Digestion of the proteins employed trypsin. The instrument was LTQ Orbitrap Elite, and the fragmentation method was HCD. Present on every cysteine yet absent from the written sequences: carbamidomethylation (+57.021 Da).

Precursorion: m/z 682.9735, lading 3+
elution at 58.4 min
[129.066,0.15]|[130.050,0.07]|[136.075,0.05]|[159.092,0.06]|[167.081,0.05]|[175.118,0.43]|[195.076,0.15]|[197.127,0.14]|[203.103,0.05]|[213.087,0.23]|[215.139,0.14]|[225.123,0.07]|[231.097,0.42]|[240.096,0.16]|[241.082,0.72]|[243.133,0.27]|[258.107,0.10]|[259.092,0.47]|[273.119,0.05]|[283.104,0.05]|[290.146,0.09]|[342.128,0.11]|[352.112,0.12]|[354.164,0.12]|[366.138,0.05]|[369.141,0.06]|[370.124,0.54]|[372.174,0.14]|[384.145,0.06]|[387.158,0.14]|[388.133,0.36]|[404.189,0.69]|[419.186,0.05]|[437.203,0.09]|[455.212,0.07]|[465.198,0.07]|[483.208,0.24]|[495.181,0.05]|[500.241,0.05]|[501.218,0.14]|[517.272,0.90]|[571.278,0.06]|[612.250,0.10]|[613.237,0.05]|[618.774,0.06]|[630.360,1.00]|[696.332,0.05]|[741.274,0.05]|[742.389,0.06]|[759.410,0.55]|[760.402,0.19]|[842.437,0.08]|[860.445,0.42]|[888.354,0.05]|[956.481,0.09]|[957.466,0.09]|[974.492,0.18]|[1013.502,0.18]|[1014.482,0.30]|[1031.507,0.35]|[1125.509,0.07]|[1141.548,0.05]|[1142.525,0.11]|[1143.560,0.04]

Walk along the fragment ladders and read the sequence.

From precursor m/z 682.9735 and charge 3+, the neutral mass comes to 2045.899 Da.

y series, read from the C-terminus, starting from water plus a proton (19.018):
y1 175.118: +156.100 = R
y2 290.146: +115.028 = D
y3 404.189: +114.043 = N
y4 517.272: +113.083 = L/I
y5 630.360: +113.088 = L/I
y7 860.445: +230.085 = a gap (could be E + T, in either order)
y8 974.492: +114.047 = N
y9 1031.507: +57.015 = G
What is left from the last y ion to MH+: 1015.40 = a gap, not read here

From a start of one proton (1.007), the b ions read from the N-terminal end:
b2 259.092: +258.085 = a gap consistent with E + E
b3 388.133: +129.041 = E
b4 501.218: +113.085 = L/I
b 888.354: +387.136 = a gap, not read here

The complement of y 1031.507 lies 128.05 from b 888.354: Q

That gives [258.085]EL[387.136]QGN[230.085]LLNDR; these steps do not settle the rest. Leu and Ile weigh the same, so both are written L.

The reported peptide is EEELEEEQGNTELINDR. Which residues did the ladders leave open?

Gap 258.085 -> EE (258.085)
Gap 387.136 -> EEE (387.128)
Gap 230.085 -> TE (230.090)
Calculated mass 2045.903 Da; observed 2045.899 Da.

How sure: very high
Peak annotations: 175.118 -> y1+, 215.139 -> int EL-CO, 225.123 -> int EL-H2O, 231.097 -> a2+, 240.096 -> int EQ-H2O, 241.082 -> b2-H2O+, 243.133 -> int EL, 258.107 -> int EQ, 259.092 -> b2+, 273.119 -> y2-NH3+, 290.146 -> y2+, 354.164 -> int EEL-H2O, 370.124 -> b3-H2O+, 372.174 -> int EEL, 387.158 -> y3-NH3+, 388.133 -> b3+, 404.189 -> y3+, 483.208 -> b4-H2O+, 500.241 -> y4-NH3+, 501.218 -> b4+, 517.272 -> y4+, 571.278 -> y10-H2O++, 612.250 -> b5-H2O+, 630.360 -> y5+, 842.437 -> y7-H2O+, 860.445 -> y7+, 888.354 -> b7+, 956.481 -> y8-H2O+, 957.466 -> y8-NH3+, 974.492 -> y8+, 1013.502 -> y9-H2O+, 1014.482 -> y9-NH3+, 1031.507 -> y9+, 1141.548 -> y10-H2O+